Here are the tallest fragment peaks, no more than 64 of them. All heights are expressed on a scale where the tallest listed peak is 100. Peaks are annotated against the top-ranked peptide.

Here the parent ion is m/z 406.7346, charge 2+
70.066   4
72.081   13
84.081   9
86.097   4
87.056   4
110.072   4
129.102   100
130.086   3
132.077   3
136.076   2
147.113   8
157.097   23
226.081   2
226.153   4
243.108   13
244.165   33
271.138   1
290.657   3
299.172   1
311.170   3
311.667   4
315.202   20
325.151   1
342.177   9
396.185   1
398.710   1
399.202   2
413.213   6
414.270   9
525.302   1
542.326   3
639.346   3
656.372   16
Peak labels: y1 +K (147.11); y2 +P (244.17); y3 +A (315.20); y4 +V (414.27); y5 +Q (542.33); y6 +N (656.37); b2 +GV (157.10); b3 +N (271.14); b4 +Q (399.20); y1-NH3 (130.09); y2-H2O (226.15); y5-NH3 (525.30); y6-NH3 (639.35); a2 (129.10); internal-NQ (243.11); internal-QVA (299.17); internal-VNQ (342.18); internal-NQVA (413.21); immonium P (70.07); immonium V (72.08); immonium K-NH3 (84.08); immonium N (87.06)
Ranked matches:
1. GVNQVAPK | confident
Modifications: none | Molecular formula: C35H61N11O11 | Precursor error: -0.7 ppm | Source protein: Large ribosomal subunit protein uL30 (100122272, A0A7M7QV56) | Species: Nasonia vitripennis | Neutral mass: 811.455 Da

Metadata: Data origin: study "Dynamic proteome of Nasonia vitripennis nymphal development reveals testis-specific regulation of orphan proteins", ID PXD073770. Organism(s): Nasonia vitripennis. Digestion: trypsin. The instrument used was Q Exactive HF.